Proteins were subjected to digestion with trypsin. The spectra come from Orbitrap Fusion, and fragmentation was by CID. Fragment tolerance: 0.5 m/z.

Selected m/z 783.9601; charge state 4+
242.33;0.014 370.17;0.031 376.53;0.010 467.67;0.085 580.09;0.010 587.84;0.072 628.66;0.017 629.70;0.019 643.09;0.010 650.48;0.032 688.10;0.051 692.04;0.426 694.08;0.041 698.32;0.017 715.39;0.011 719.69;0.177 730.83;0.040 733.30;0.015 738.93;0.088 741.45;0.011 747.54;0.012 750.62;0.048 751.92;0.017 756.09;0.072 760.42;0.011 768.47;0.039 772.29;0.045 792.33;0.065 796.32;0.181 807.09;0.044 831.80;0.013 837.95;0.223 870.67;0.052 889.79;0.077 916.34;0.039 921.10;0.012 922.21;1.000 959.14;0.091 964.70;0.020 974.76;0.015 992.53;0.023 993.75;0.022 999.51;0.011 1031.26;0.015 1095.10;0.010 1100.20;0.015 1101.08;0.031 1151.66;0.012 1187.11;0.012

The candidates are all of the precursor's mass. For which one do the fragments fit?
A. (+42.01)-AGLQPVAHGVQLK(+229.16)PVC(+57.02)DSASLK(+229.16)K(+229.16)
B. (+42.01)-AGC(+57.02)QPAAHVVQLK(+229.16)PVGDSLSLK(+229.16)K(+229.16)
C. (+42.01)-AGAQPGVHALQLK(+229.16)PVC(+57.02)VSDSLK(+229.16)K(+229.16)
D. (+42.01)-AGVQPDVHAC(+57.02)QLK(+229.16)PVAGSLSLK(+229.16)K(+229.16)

C, that is, (+42.01)-AGAQPGVHALQLK(+229.16)PVC(+57.02)VSDSLK(+229.16)K(+229.16). Matched b and y ion counts: 5 for A, 7 for B, 28 for C and 7 for D.

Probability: 0.99
Peak annotations: {"467.67": "y4(2+)", "796.32": "y10(2+)", "688.10": "y12(3+)", "768.47": "y14(3+)", "837.95": "y16(3+)", "889.79": "y18(3+)", "922.21": "y19(3+)", "370.17": "b4", "772.29": "b13(2+)", "1101.08": "b19(2+)"}